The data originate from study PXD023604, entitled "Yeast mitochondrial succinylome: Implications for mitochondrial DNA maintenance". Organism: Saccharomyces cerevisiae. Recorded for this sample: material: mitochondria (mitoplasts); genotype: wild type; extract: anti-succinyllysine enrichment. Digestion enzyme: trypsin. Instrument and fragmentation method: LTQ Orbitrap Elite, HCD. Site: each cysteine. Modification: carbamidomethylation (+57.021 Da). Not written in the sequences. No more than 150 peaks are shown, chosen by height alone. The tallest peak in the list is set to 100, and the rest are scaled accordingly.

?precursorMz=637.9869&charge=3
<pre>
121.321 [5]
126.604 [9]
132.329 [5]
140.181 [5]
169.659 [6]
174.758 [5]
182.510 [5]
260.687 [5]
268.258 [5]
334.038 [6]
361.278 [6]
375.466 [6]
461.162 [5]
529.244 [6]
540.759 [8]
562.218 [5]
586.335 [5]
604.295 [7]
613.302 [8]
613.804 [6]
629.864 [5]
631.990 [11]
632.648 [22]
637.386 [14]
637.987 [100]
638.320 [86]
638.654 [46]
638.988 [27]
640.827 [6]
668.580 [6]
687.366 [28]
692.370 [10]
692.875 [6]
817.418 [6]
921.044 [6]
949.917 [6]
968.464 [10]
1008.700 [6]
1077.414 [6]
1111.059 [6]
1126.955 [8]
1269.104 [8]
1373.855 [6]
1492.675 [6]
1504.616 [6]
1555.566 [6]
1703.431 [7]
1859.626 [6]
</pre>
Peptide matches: {"K(succ)YHPDINKEPDAEKK": "60%", "anything else": "40%"}
Neutral mass: 1910.939 Da
Identified fragments:
529.244	b3+
586.335	y10++
604.295	b9-H2O++
613.302	b9++
613.804	b9++ iso1
631.990	precursor-H2O+++
687.366	y6+
692.370	y12++
692.875	y12++ iso1
968.464	b7+